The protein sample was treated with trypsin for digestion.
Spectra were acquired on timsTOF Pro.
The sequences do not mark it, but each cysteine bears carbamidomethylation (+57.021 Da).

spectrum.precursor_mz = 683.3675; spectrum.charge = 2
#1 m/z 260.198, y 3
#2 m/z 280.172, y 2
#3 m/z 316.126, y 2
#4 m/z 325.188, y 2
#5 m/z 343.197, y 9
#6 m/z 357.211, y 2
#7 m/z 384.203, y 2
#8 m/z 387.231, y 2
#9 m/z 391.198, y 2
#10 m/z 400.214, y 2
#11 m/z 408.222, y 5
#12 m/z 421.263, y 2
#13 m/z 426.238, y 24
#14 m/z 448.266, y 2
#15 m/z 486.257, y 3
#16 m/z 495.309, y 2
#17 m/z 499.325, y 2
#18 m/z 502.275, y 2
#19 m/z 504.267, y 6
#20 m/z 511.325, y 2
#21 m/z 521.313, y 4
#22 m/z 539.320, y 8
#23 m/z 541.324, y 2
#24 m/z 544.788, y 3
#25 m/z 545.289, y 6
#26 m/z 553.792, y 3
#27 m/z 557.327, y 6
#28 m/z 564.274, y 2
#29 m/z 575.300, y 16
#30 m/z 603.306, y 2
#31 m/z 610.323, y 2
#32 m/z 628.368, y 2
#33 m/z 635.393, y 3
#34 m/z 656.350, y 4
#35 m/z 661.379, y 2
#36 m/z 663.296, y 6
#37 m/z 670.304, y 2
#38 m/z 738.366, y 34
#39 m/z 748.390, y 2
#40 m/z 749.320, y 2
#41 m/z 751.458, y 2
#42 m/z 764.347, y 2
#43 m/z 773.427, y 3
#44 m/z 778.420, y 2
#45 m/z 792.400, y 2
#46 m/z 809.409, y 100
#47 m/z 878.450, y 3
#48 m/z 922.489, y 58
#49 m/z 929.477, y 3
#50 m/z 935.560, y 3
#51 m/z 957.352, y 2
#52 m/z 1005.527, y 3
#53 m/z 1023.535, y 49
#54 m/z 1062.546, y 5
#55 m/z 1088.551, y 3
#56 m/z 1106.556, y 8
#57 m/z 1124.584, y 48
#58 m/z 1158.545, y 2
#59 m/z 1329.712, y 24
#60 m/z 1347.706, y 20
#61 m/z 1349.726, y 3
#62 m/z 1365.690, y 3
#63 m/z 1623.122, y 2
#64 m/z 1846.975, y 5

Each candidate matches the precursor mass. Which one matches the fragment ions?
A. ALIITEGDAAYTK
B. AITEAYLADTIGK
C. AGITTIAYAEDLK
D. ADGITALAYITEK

Answer: C
Count the b and y ions that match: 0 for A, 1 for B, 11 for C and 0 for D.

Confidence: very high, 99%
Peak labels:
mz,ion
260.198,y2
325.188,b4-H2O
343.197,b4
357.211,y3-H2O
426.238,b5-H2O
486.257,y4-H2O
504.267,y4
539.320,b6-H2O
553.792,y10-H2O^2
557.327,b6
575.300,y5
610.323,y11-H2O^2
628.368,b7
738.366,y6
773.427,b8-H2O
809.409,y7
922.489,y8
1005.527,y9-H2O
1023.535,y9
1124.584,y10